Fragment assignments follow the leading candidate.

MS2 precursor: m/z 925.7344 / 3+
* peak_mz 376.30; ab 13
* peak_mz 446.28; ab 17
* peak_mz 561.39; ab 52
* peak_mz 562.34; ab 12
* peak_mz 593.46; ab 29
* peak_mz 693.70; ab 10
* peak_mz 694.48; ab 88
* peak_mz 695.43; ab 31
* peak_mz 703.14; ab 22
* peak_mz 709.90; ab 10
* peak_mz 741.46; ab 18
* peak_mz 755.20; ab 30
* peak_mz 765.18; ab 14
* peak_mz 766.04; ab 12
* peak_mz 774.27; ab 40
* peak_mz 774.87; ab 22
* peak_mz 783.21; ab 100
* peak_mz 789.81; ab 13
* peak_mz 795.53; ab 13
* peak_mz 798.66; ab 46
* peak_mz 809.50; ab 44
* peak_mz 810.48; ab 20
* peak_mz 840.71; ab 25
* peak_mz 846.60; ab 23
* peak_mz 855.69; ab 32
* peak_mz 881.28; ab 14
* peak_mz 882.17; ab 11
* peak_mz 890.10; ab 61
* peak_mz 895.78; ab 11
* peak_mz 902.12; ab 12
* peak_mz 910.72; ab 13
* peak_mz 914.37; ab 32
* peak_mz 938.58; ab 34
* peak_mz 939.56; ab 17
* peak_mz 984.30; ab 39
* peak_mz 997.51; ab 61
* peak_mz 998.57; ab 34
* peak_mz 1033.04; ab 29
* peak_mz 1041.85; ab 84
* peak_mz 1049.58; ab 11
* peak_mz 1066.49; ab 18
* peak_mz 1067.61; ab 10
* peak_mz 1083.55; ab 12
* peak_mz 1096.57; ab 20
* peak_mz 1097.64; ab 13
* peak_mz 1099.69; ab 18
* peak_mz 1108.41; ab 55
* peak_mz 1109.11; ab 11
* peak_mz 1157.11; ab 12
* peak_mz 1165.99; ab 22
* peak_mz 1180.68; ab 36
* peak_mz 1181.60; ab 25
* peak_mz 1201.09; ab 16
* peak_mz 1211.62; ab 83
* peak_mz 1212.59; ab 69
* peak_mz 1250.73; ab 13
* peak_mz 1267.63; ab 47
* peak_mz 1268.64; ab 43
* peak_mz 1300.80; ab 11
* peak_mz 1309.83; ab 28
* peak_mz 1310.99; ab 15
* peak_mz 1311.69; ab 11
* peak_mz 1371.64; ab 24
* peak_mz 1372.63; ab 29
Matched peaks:
376.30  y1+ +K(tmt)
593.46  y3+ +GC(cam)
694.48  y4+ +T
809.50  y5+ +D
938.58  y6+ +E
1066.49  y7+ +Q
1180.68  y8+ +N
1267.63  y9+ +S
703.14  y10++ +H
783.21  y11++ +C(cam)
840.71  y12++ +D
890.10  y13++ +V
1108.41  y17++
446.28  b2+ +(tmt)-TD
561.39  b3+ +D
795.53  b5+ +SF
997.51  b7+ +SD
1096.57  b8+ +V
1211.62  b9+ +D
1371.64  b10+ +C(cam)
755.20  b11++ +H
798.66  b12++ +S
855.69  b13++ +N
984.30  b15++ +QE
1041.85  b16++ +D
1049.58  y7-NH3+
846.60  b13-H2O++
910.72  b14-H2O++
562.34  b3+ 13C
695.43  y4+ 13C
810.48  y5+ 13C
939.56  y6+ 13C
998.57  b7+ 13C
1067.61  y7+ 13C
1097.64  b8+ 13C
1181.60  y8+ 13C
1212.59  b9+ 13C
1268.64  y9+ 13C
Peptide: (tmt)-TDDSFSDVDC(cam)HSNQEDTGC(cam)K(tmt), 99%
Theoretical neutral mass: 2774.1801 Da; Matched intensity: 76%; Bonds covered: 15 of 19; Residues the ladder does not order: T1-D2, S4-F5, S6-D7, G18-C19

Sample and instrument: Sample from Homo sapiens. Sample conditions: run type: fraction series; strain: Jurkat; material: cells; health: T-cell acute lymphoblastic leukemia cell line; time: 4 hours; tmt channels: vehicle (DMSO) x3, ALV1 1 µM, ALV2 1 µM; fraction: 13. The peptides come from proteins digested with trypsin. The spectra come from Orbitrap Fusion Lumos, and fragmentation was by CID. Expect fragment mass errors of up to 0.5 m/z.